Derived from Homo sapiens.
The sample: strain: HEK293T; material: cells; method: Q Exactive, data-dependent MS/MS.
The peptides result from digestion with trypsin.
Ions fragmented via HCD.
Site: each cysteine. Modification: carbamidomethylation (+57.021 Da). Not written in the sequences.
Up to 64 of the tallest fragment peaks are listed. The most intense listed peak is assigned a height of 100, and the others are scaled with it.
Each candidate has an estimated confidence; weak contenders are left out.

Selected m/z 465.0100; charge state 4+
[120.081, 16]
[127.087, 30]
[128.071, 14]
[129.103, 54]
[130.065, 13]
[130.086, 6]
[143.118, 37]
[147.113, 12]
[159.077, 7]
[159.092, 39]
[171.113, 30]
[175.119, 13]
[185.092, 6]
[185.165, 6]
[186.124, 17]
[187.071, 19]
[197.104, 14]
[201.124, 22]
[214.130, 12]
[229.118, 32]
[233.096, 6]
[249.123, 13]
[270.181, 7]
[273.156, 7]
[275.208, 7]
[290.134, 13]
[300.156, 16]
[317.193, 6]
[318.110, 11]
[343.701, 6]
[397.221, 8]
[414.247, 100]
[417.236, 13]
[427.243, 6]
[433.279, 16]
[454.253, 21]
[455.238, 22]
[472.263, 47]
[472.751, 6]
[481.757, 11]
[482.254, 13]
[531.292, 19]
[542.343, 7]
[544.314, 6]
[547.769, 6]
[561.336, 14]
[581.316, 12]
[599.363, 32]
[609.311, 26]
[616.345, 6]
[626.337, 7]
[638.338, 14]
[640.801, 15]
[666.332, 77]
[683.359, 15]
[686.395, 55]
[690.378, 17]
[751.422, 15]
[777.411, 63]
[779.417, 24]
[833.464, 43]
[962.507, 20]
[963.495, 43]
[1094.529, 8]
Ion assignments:
ion	m/z
y1+	175.119
y3+	317.193
y4+	414.247
y5+	542.343
y6+	599.363
y7+	686.395
y7++	343.701
y8+	833.464
y8++	417.236
y9+	962.507
y9++	481.757
y10++	531.292
y12++	616.345
b2+	214.130
b5+	455.238
b6+	626.337
b7+	683.359
y4-NH3+	397.221
y9-H2O++	472.751
b2-NH3+	197.104
b6-NH3+	609.311
b7-NH3+	666.332
b8-NH3+	779.417
a5+	427.243
int GI-CO	143.118
int GI	171.113
int PS	185.092
int GK	186.124
int VE-CO	201.124
int VE	229.118
int GIV	270.181
int SGK	273.156
imm(F)	120.081
y9++ M+1	482.254
Rank 1: GRPSGK[Carbamyl]GIVEFSGKPAAR (confidence 0.75); or [Carbamyl]-GRPSGKGIVEFSGKPAAR (confidence 0.20)
These differ only in where the modification sits.
Protein match: Non-POU domain-containing octamer-binding protein (NONO, Q15233)
Species: Homo sapiens